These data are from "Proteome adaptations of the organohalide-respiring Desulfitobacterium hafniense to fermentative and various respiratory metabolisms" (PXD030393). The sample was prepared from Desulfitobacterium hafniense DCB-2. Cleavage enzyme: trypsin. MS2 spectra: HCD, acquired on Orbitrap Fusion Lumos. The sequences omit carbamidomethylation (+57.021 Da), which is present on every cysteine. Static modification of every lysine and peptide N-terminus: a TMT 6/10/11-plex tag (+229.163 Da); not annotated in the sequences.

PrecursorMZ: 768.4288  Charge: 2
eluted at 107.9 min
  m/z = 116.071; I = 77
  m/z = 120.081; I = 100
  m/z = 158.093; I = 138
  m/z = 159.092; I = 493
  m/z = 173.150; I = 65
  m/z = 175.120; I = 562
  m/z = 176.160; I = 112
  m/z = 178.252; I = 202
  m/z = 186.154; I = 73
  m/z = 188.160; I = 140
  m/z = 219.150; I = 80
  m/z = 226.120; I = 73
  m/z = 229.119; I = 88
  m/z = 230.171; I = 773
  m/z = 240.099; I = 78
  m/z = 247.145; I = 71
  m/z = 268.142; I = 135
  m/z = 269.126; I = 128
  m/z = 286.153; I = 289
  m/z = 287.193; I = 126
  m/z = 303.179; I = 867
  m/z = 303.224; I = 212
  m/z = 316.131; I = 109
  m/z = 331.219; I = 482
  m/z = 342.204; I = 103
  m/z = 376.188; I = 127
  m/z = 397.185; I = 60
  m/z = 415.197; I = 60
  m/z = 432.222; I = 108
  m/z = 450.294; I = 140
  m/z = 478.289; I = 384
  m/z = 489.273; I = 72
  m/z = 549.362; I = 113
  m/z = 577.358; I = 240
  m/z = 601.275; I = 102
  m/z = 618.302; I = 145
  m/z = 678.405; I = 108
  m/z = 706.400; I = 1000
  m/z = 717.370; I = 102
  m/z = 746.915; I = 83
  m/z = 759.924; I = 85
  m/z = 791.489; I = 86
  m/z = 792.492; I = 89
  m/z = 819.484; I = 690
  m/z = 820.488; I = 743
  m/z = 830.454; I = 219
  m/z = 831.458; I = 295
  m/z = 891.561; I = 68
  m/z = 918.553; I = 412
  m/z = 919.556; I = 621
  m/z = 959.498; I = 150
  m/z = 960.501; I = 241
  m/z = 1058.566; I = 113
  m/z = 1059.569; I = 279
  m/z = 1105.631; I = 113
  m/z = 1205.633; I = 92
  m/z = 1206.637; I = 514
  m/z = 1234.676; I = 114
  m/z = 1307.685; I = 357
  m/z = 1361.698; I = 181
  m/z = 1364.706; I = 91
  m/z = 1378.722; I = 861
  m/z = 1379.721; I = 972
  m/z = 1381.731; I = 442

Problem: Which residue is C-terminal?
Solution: Arginine (R)

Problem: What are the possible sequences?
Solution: {"TFVELVWEQR": "99%"}

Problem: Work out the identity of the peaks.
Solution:
  120.081 imm F
  158.093 y(1)-17
  159.092 imm W
  175.120 y(1)
  219.150 internal FV-28
  229.119 internal VE
  230.171 whole tag
  247.145 internal FV
  286.153 y(2)-17
  303.179 y(2)
  303.224 a(1)
  316.131 internal WE
  331.219 b(1)
  342.204 internal VEL
  376.188 internal FVE
  415.197 y(3)-17
  432.222 y(3)
  450.294 a(2)
  478.289 b(2)
  489.273 internal FVEL
  549.362 a(3)
  577.358 b(3)
  601.275 y(4)-17
  618.302 y(4)
  678.405 a(4)
  706.400 b(4)
  717.370 y(5)
  791.489 a(5)
  819.484 b(5)
  830.454 y(6)
  918.553 b(6)
  959.498 y(7)
  1058.566 y(8)
  1205.633 y(9)

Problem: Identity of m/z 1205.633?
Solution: The peak at m/z 1205.633 is y(9): the last 9 residues (FVELVWEQR), charge 1+.

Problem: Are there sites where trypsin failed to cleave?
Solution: The peptide contains none.